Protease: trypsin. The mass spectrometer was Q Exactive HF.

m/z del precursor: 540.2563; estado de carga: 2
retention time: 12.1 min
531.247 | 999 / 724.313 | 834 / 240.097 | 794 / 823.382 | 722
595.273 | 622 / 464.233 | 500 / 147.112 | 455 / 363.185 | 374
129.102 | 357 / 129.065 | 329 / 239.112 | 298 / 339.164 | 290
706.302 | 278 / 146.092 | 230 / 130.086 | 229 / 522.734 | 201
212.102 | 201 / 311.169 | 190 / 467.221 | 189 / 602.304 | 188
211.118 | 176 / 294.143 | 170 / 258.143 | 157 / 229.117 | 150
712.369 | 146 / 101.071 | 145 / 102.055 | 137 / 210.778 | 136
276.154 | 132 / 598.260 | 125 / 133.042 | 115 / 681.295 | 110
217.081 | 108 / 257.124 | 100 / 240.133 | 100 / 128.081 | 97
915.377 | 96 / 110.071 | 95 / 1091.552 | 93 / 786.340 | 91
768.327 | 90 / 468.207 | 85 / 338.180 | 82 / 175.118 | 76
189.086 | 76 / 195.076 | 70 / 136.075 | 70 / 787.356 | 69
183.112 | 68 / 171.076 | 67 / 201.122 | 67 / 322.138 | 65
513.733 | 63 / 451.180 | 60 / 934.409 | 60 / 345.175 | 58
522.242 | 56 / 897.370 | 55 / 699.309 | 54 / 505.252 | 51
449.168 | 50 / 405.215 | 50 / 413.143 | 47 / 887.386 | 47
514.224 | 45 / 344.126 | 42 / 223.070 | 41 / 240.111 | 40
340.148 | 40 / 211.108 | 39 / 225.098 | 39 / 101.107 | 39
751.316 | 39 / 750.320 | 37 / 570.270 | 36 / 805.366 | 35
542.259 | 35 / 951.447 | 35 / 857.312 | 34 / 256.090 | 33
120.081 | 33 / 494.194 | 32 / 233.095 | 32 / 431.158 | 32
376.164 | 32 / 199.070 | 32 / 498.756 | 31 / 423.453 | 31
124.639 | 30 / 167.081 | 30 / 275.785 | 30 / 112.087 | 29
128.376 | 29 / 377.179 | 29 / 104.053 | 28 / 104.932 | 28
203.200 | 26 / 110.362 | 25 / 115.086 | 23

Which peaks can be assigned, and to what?
531.25: precursor-H2O(2+), 724.31: y6, 240.10: b2-NH3, 823.38: y7, 595.27: y5, 464.23: y4, 147.11: y1, 363.19: y3, 129.10: y1-H2O, 239.11: b2-H2O, 339.16: b3-NH3, 706.30: y6-H2O, 130.09: y1-NH3, 467.22: b4-H2O, 258.14: y2-H2O, 229.12: internal VE, 101.07: a1, 102.06: imm(E), 276.15: y2, 598.26: b5-H2O, 217.08: internal SE, 257.12: b2, 915.38: b8-H2O, 786.34: b7-H2O, 468.21: b4-NH3, 338.18: b3-H2O, 189.09: internal TS, 171.08: internal TS-H2O, 201.12: internal VE-CO, 934.41: y8-NH3, 345.18: y3-H2O, 699.31: b6-H2O, 449.17: internal EMTS, 211.11: internal VE-H2O, 101.11: imm(K), 805.37: y7-H2O, 951.45: y8, 233.10: internal MT, 199.07: internal SE-H2O, 104.05: imm(M)

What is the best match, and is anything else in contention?
QQVEMTSEK
How sure: confident

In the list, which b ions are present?
b2.

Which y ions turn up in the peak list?
y1, y2, y3, y4, y5, y6, y7 and y8.

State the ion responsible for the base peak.
For m/z 531.247, the assignment is precursor-H2O(2+): the whole peptide after loss of water.

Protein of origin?
Betaine--homocysteine S-methyltransferase 1-like isoform X1 (LOC116297504, A0A6P8I1E8, Actinia tenebrosa), residues 382 to 390.